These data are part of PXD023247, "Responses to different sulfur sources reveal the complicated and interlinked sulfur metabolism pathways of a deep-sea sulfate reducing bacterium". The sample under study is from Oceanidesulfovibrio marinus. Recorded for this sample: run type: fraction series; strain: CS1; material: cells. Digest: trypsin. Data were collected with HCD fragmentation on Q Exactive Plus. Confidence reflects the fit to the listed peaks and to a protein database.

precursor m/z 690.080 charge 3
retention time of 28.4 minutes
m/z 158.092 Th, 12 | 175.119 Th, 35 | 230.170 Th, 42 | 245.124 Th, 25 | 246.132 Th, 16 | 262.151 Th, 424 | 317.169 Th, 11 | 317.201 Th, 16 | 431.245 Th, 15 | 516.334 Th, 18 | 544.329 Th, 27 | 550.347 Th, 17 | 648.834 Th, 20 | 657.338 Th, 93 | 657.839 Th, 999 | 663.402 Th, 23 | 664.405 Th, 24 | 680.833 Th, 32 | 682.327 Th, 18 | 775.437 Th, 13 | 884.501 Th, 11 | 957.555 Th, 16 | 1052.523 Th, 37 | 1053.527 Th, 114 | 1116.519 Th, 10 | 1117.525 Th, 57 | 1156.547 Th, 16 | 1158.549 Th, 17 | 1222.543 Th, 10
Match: (+229.16)-ALDNVK(+229.16)PHMEVK(+229.16)
Chance of being right: 0.55
Competing matches: none of these (0.45)
Precursor neutral mass: 2067.218 Da
Assigned peaks: [(884.501, "y11^2+"), (550.347, "b6^2+"), (230.170, "intact tag")]